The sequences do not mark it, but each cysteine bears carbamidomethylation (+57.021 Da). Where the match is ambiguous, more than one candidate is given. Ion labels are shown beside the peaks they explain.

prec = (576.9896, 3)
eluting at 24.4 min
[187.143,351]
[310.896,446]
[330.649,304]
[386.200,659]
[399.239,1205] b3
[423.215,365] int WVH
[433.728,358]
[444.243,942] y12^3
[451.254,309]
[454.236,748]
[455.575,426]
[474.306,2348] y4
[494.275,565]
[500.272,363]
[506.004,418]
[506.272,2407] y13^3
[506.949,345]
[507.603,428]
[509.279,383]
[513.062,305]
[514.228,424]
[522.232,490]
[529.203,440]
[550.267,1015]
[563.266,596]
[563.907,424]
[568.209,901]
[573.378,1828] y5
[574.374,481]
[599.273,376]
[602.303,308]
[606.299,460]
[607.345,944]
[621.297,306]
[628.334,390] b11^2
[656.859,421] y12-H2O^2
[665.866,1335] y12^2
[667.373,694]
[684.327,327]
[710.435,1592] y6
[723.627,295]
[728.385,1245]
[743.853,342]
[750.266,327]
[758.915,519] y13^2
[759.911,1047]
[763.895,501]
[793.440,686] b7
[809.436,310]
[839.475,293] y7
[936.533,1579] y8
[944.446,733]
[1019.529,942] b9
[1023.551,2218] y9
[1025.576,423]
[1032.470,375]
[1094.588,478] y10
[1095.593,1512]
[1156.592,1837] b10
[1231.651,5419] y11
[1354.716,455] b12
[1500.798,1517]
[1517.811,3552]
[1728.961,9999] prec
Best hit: LVWVHASPEHVVVTR
Estimated probability: 0.99
Intensity explained: 58%; Bond coverage: 11 of 14; Protein's organism: Homo sapiens; Precursor neutral mass: 1727.947 Da; Stretches of unproven order: L1-V2, V13-R15

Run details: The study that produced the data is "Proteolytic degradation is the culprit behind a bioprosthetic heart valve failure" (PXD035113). Species of origin: Homo sapiens. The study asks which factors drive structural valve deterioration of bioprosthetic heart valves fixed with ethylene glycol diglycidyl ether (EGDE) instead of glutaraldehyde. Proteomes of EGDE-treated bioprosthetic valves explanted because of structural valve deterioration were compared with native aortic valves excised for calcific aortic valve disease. Proteolytic enzyme: trypsin. The spectra were recorded on maXis.